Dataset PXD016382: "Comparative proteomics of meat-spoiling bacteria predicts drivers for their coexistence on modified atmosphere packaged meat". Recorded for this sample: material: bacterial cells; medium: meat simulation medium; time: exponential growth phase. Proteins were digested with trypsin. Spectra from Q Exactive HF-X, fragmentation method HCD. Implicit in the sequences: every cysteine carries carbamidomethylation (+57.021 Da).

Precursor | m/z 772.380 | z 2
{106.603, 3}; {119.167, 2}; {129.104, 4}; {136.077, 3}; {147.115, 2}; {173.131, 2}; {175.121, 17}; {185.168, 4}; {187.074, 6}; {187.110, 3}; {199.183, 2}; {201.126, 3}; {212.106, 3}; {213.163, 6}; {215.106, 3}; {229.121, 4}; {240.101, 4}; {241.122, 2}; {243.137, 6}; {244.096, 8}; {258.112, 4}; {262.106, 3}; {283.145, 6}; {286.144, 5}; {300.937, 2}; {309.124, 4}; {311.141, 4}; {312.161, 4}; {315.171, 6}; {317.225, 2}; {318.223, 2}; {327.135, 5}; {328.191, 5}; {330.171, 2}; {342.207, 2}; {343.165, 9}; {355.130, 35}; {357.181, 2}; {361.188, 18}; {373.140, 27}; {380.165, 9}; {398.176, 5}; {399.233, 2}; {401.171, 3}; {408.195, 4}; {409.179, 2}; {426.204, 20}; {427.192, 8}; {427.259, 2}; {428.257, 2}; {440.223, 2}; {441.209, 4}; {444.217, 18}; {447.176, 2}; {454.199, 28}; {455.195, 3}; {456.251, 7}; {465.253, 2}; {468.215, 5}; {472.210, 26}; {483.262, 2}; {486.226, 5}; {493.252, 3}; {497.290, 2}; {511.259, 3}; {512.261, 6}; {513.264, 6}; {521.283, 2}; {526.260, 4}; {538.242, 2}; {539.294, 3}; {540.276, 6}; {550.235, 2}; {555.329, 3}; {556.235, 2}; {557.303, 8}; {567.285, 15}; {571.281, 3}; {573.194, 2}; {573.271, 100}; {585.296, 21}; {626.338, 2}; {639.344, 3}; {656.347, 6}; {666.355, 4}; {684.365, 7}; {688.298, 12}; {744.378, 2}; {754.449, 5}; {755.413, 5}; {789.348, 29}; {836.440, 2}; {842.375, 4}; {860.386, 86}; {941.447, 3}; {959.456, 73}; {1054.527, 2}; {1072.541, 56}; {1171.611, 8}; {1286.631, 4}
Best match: EGADVLVATDPDADR
Probability: 99%
PTMs: none | Chemical formula: C63H102N18O27 | Neutral mass: 1542.745 Da | Stretches of unproven order: E1-G2, P11-D12, A13-D14
Annotation:
y5 573.27
y8 860.39
y9 959.46
y10 1072.54
b4-H2O 355.13
y7 789.35
b5-H2O 454.20
b4 373.14
b5 472.21
b6 585.30
a5 444.22
y3 361.19
y1 175.12
b6-H2O 567.29
y6 688.30
internal GADV 343.17
internal GAD 244.10
y11 1171.61
a6 557.30
b7 684.37
b2 187.07
internal VL 213.16
internal DVL 328.19
internal ADV 286.14
b3-H2O 240.10
internal VL-CO 185.17
y12 1286.63
b3 258.11
y8-H2O 842.38
b7-H2O 666.36
internal DV 215.11
internal DV-CO 187.11
y9-H2O 941.45
y10-H2O 1054.53
internal DVLV 427.26